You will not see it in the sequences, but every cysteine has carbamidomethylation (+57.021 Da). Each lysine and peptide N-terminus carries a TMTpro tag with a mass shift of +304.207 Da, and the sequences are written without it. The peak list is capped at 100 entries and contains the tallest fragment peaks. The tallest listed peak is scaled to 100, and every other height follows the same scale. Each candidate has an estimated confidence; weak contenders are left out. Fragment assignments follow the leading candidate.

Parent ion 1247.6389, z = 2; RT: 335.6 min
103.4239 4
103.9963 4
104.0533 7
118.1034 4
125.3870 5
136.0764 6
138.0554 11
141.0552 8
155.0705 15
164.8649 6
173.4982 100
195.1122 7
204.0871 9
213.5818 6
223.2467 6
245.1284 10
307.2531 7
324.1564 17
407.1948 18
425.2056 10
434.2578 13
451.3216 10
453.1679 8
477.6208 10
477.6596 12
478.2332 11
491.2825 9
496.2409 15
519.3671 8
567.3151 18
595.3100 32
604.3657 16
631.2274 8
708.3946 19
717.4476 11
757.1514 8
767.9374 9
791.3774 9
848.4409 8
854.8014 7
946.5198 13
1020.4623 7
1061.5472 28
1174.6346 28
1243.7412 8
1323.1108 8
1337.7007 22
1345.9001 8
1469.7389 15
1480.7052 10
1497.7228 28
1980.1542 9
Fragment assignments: {"434.2578": "b1", "491.2825": "b2", "604.3657": "b3", "717.4476": "b4", "946.5198": "b6", "1061.5472": "b7", "1174.6346": "b8", "1337.7007": "b9", "1497.7228": "b10", "1480.7052": "b10-NH3", "1469.7389": "a10", "324.1564": "int(PPE)", "425.2056": "int(PPET)", "496.2409": "int(PPETA)", "595.3100": "int(PPETAV)", "136.0764": "immonium Y"}
Top candidate: EGILNDDIYCPPETAVLLAS
How sure: fairly high, 90%
Also possible: none in contention
PTMs: only the fixed ones | Calculated mass: 2493.2633 Da | Precursor error: -0.0 ppm | Matched intensity: 40% | Bonds covered: 9 of 19 | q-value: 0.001 | Source protein: Moesin (Msn, P26041) | Location: 108-127 | Taxon: Mus musculus | Neutral mass: 2493.263 Da | Specificity: one end was not made by the enzyme

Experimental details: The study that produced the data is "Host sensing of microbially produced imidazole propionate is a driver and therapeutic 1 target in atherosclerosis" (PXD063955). Sample from Mus musculus. Enzyme: trypsin. The instrument in this experiment was Orbitrap Fusion; ions were fragmented by HCD.